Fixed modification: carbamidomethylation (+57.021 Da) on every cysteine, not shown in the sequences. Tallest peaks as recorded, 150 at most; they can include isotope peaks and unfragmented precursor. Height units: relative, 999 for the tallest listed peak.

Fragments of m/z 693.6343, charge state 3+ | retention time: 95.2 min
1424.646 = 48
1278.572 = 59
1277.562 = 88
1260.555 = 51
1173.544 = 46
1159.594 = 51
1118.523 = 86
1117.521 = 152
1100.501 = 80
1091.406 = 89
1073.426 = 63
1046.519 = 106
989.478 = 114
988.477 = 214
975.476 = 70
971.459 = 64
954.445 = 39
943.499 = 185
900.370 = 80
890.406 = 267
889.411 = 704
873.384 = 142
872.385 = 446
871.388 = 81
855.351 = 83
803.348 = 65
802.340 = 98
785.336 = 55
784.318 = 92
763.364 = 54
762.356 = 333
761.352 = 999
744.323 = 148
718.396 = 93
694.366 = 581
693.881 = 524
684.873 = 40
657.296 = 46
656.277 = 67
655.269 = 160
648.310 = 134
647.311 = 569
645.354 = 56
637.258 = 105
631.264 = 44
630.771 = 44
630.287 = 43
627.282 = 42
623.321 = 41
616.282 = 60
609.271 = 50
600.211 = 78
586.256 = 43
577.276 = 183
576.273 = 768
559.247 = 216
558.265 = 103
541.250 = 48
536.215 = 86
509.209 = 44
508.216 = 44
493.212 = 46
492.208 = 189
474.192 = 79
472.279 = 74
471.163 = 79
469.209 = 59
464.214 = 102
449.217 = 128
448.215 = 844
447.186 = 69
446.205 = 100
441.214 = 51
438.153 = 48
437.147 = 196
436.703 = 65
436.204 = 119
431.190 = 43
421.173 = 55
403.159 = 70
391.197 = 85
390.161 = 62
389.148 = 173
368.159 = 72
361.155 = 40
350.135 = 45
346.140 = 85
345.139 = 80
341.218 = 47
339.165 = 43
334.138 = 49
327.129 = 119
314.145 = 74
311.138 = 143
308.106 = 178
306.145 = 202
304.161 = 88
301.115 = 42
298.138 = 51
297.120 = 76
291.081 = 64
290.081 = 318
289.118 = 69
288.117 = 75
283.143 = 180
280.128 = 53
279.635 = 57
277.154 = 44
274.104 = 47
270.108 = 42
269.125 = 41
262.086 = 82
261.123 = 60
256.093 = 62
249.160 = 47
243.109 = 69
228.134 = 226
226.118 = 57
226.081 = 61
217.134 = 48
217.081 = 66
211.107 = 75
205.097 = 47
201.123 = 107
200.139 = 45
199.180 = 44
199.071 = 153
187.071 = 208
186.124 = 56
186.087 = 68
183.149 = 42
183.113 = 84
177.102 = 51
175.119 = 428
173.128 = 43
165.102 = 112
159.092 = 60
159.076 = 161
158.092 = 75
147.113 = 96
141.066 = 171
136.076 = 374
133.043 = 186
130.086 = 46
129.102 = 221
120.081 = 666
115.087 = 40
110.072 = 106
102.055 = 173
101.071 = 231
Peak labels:
y7: 761.352
y4: 448.215
y5: 576.273
y8: 889.411
F immonium: 120.081
y6: 647.311
y8-NH3: 872.385
y1: 175.119
Y immonium: 136.076
y7 13C: 762.356
internal-CE: 290.081
y8 13C: 890.406
Q immonium: 101.071
internal-VQ: 228.134
y5-NH3: 559.247
y9: 988.477
b2: 187.071
internal-TGF: 306.145
internal-FCE: 437.147
b5: 492.208
C(cam) immonium: 133.043
y5 13C: 577.276
internal-FY-CO: 283.143
internal-FC: 308.106
internal-CEV: 389.148
E immonium: 102.055
a2: 159.076
b6: 655.269
internal-DT-H2O: 199.071
y10: 1117.521
y7-NH3: 744.323
internal-FY: 311.138
y8-NH3 13C: 873.384
y6 13C: 648.310
y4 13C: 449.217
y8-H2O 2+: 436.204
b4-H2O: 327.129
y9 13C: 989.478
b6-H2O: 637.258
y5-H2O: 558.265
a5: 464.214
b7: 802.340
b9: 1091.406
y2: 304.161
y11: 1277.562
internal-FCEV: 536.215
y10 13C: 1118.523
y3: 391.197
internal-CE-CO: 262.086
y10-NH3: 1100.501
b4: 345.139
b5-H2O: 474.192
internal-YFCE: 600.211
y1-NH3: 158.092
b3: 288.117
internal-QNA: 314.145
internal-GFY: 368.159
internal-QN: 243.109
internal-NA: 186.087
b6 13C: 656.277
internal-DT: 217.081
y8-H2O 2+ 13C: 436.703
b7 13C: 803.348
y9-NH3: 971.459
internal-CE 13C: 291.081
internal-DTG-H2O: 256.093
y11 13C: 1278.572
internal-TGFY: 469.209
y5-H2O 2+: 279.635
internal-DTGF: 421.173
y13-H2O 2+: 785.336
y7 13C2: 763.364
y5-NH3 2+: 280.128
internal-GF-CO: 177.102
internal-FCE 13C: 438.153
internal-GF: 205.097
internal-DTG: 274.104
b5 13C: 493.212
internal-VQ-CO: 200.139
y11-NH3 2+: 630.771
y6-NH3: 630.287
y4-NH3: 431.190
b3-H2O: 270.108
Putative IDs:
1. ADTGFYFCEVQNAQGSER (confidence 99%)
Elemental formula: C88H127N25O32S; Monoisotopic mass: 2077.8800 Da; Matched intensity: 72%; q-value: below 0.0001; Residues whose order the peaks leave open: A1-D2

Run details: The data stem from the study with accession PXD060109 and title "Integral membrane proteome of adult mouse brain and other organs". The sample material stems from Mus musculus. Experimental condition: genotype: wild type; material: spleen; extract: integral membrane fraction (carbonate-extracted); time: adult. Protease for the digest: trypsin.